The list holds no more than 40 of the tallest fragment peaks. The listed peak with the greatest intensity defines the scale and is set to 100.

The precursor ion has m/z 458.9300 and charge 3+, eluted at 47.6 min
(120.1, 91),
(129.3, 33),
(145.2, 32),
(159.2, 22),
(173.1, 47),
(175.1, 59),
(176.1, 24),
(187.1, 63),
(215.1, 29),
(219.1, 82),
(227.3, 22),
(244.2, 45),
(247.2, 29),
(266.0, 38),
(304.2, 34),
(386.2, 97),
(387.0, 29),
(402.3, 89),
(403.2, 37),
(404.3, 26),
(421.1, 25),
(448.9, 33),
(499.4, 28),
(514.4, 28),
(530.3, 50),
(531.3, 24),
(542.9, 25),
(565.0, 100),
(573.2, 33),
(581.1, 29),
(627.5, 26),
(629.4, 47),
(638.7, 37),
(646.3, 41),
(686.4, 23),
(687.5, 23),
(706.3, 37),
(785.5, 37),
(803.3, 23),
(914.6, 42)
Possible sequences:
#1 VFTIEASKLPGGR [50%]
#2 VFTLEASKLPGGR [50%]
Mass alone cannot separate the I and L versions.
Observed mass: 1373.768 Da
Marked peaks for the first candidate: 565.0 = y11(2+), 386.2 = y4, 120.1 = imm. F, 219.1 = a2, 175.1 = y1, 914.6 = y9, 638.7 = y12(2+), 785.5 = y8, 145.2 = y3(2+), 215.1 = y2-NH3, 387.0 = y4 M+1, 247.2 = b2, 499.4 = y5, 514.4 = y10(2+), 627.5 = y6

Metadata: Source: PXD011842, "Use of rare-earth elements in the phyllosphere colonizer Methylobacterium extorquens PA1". The sample material stems from Methylorubrum extorquens PA1. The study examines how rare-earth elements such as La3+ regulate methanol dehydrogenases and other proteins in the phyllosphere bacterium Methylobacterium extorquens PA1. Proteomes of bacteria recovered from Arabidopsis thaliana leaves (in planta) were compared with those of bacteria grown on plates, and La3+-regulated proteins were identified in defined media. Sample conditions: strain: PA1; material: bacterial cells. The proteins had been digested by trypsin. MS/MS on Orbitrap Fusion, fragmentation by HCD. Fragment masses are of low resolution, good to about 0.5 m/z.